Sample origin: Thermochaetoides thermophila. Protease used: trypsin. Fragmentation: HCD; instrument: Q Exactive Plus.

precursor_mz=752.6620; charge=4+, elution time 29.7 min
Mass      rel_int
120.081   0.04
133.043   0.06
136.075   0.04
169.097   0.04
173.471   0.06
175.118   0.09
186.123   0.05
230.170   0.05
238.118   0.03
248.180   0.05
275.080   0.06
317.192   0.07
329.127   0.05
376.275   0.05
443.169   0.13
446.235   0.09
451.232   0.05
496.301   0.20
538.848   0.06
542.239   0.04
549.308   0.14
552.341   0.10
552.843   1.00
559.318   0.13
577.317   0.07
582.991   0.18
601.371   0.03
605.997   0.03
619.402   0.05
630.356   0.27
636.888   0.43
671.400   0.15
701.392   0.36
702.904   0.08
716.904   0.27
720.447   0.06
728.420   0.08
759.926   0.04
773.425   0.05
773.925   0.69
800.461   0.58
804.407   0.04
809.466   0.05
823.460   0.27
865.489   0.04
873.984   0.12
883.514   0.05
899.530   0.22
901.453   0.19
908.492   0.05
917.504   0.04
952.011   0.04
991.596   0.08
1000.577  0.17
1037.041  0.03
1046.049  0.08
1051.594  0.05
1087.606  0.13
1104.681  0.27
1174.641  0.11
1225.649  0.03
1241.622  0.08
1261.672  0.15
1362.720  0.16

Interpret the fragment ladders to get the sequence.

For the precursor at m/z 752.6620 in charge state 4+, the neutral mass is 3006.619 Da.

y series | from C-terminus | start H2O + H+ (19.018):
y1 175.118: +156.100 = R
y3 317.192: +142.074 = possibly A + A
y4 446.235: +129.043 = E
y5 559.318: +113.083 = L/I
y6 630.356: +71.038 = A
y7 701.392: +71.036 = A
y8 800.461: +99.069 = V
y9 899.530: +99.069 = V
y10 1000.577: +101.047 = T
y11 1087.606: +87.029 = S
y12 1174.641: +87.035 = S
y13 1261.672: +87.031 = S
y14 1362.720: +101.048 = T
Step from the final y ion to the whole peptide (MH+): 1644.91 = a gap, not read here

b ladder from the N-terminus, baseline proton = 1.007:
b 991.596: +990.589 = a gap, not read here
b 1104.681: +113.085 = L/I

b 1104.681 plus y 1362.720 differs from the neutral mass plus two protons by 541.23 = a gap, not read here

Result: [990.589 Da]L[541.23 Da]TSSSTVVAALE[142.074 Da]R, incomplete where a mass is shown. Mass does not tell L from I, so L stands for either.

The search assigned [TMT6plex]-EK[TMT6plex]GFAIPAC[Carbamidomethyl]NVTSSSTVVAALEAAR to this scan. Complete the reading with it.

990.589 = [TMT6plex]-EK[TMT6plex]GFA (calculated 990.590)
541.23 = PAC[Carbamidomethyl]NV (calculated 541.232)
142.074 = AA (calculated 142.074)
The peptide's calculated mass is 3006.621 Da.

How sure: 98%
Peaks accounted for: 120.081 (imm. F), 133.043 (imm. C(cam)), 169.097 (internal-PA), 175.118 (y1), 230.170 (cleaved tag), 275.080 (internal-C[Carbamidomethyl]N), 317.192 (y3), 329.127 (internal-PAC[Carbamidomethyl]), 443.169 (internal-PAC[Carbamidomethyl]N), 446.235 (y4), 496.301 (b5^2), 542.239 (internal-PAC[Carbamidomethyl]NV), 552.843 (b6^2), 559.318 (y5), 601.371 (b7^2), 630.356 (y6), 636.888 (b8^2), 701.392 (y7), 716.904 (b9^2), 773.925 (b10^2), 800.461 (y8), 823.460 (b11^2), 873.984 (b12^2), 899.530 (y9), 908.492 (b13-H2O^2), 917.504 (b13^2), 952.011 (b14-H2O^2), 991.596 (b5), 1000.577 (y10), 1046.049 (b16-H2O^2), 1087.606 (y11), 1104.681 (b6), 1174.641 (y12), 1261.672 (y13), 1362.720 (y14)
Looks chimeric with: [TMT6plex]-YLLTYNEDIPC[Carbamidomethyl]EQLVR, charge 3, m/z 752.39; its peaks: 619.402 (b3), 720.447 (b4), 804.407 (y6), 883.514 (b5), 901.453 (y7), 1241.622 (b8)